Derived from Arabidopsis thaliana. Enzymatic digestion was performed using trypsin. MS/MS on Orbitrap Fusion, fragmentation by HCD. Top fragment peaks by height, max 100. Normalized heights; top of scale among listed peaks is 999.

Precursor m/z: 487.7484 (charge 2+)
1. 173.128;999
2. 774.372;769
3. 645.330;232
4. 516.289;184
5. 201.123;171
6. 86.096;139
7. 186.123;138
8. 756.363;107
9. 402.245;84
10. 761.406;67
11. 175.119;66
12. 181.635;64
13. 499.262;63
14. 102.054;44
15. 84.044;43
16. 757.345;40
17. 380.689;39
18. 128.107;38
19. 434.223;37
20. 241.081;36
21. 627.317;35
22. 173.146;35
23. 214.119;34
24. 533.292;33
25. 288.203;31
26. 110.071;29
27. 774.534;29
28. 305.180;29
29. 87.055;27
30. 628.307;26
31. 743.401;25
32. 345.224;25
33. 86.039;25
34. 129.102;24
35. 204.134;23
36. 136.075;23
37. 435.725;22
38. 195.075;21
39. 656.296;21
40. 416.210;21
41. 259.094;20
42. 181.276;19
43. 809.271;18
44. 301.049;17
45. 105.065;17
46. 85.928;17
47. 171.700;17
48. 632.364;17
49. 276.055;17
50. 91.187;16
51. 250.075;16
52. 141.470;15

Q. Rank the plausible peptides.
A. SIEENGGLR [99%]

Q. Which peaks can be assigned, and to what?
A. {"imm(E-18)": 84.04, "imm(L/I)": 86.10, "imm(N)": 87.06, "imm(E)": 102.05, "a2": 173.13, "y1": 175.12, "b2": 201.12, "int. EE-18": 241.08, "int. EE": 259.09, "y2": 288.20, "y3": 345.22, "y4": 402.25, "y5-17": 499.26, "y5": 516.29, "y6-18": 627.32, "y6-17": 628.31, "y6": 645.33, "y7-18": 756.36, "y7-17": 757.35, "y7": 774.37}

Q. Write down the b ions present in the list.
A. b2.

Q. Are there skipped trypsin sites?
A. Zero missed sites.

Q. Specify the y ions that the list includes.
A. y1, y2, y3, y4, y5, y6 and y7.

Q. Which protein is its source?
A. AP-1 complex subunit gamma-2 (At1g60070, Q9ZUI6), residues 302 to 310; it is shared, with other genes numbering 4.